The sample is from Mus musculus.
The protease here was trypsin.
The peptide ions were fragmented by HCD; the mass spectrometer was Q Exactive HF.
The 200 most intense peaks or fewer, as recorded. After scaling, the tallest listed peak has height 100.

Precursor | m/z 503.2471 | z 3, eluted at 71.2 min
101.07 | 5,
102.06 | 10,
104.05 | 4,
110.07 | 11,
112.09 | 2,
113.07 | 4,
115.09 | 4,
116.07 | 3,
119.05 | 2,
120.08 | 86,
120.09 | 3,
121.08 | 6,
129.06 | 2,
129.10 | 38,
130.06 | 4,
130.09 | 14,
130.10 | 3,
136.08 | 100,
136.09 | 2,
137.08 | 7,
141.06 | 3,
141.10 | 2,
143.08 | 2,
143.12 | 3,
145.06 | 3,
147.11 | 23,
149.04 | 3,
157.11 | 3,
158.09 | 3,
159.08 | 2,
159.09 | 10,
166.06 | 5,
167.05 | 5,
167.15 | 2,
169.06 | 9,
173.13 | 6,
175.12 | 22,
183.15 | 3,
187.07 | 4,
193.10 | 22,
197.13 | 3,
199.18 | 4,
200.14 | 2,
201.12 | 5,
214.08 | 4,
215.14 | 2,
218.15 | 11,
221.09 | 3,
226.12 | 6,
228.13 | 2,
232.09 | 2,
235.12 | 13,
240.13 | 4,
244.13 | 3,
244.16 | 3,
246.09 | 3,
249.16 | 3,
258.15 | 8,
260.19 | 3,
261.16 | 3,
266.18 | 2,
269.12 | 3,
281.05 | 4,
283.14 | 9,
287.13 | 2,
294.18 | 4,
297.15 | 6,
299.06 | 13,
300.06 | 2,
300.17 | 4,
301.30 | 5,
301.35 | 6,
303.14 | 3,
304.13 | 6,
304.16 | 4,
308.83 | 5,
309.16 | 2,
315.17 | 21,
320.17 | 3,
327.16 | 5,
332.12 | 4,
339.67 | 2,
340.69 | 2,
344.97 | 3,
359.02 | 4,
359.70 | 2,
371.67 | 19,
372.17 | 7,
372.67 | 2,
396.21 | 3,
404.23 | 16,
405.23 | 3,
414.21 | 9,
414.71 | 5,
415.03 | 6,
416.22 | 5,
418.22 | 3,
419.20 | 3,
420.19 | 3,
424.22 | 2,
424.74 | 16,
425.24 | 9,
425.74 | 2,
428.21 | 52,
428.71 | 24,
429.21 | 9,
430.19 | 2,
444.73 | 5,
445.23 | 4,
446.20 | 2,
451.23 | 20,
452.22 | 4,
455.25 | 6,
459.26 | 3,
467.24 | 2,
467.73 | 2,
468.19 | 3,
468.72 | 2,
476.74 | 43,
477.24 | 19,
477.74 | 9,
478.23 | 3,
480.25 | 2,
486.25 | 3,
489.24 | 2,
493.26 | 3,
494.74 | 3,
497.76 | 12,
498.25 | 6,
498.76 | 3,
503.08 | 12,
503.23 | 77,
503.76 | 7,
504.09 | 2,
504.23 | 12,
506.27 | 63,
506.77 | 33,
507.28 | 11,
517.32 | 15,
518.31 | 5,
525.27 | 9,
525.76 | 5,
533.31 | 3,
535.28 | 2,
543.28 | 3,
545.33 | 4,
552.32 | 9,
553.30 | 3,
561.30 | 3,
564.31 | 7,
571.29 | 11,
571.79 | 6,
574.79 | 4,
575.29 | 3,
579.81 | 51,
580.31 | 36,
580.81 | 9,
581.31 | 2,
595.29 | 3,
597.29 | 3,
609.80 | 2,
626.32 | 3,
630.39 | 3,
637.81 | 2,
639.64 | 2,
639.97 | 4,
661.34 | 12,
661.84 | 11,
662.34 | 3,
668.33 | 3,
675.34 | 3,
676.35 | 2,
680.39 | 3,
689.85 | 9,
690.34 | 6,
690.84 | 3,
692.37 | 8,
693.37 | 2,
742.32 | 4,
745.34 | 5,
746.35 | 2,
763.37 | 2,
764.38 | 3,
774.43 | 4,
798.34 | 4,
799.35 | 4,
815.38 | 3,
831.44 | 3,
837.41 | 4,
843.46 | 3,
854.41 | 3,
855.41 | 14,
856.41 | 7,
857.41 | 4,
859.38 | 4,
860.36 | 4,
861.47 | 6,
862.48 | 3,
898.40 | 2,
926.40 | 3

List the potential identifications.
EGYFYRQIFER (confidence 99%)

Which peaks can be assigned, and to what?
m/z 101.07: imm Q
m/z 102.06: a1
m/z 112.09: imm R-NH3
m/z 120.08: imm F
m/z 121.08: imm F iso1
m/z 136.08: imm Y
m/z 137.08: imm Y iso1
m/z 157.11: y1-H2O
m/z 158.09: y1-NH3
m/z 159.08: a2
m/z 169.06: b2-H2O
m/z 175.12: y1
m/z 187.07: b2
m/z 193.10: GY-CO internal
m/z 221.09: GY internal
m/z 226.12: y3++
m/z 287.13: y2-NH3
m/z 304.16: y2
m/z 332.12: b3-H2O
m/z 424.74: y6++
m/z 425.24: y6++ iso1
m/z 425.74: y6++ iso2
m/z 451.23: y3
m/z 467.24: FYR internal
m/z 497.76: y7-NH3++
m/z 506.27: y7++
m/z 506.77: y7++ iso1
m/z 507.28: y7++ iso2
m/z 564.31: y4
m/z 571.29: y8-NH3++
m/z 579.81: y8++
m/z 580.31: y8++ iso1
m/z 580.81: y8++ iso2
m/z 581.31: y8++ iso3
m/z 661.34: y9++
m/z 661.84: y9++ iso1
m/z 662.34: y9++ iso2
m/z 675.34: y5-NH3
m/z 676.35: y5-NH3 iso1
m/z 689.85: y10++
m/z 692.37: y5

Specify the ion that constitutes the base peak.
The ion observed at m/z 136.08 is imm Y. It represents the immonium ion of tyrosine.

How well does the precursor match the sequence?
Taking 503.2491 as the calculated m/z, the error equals -4.0 ppm.

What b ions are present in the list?
b2.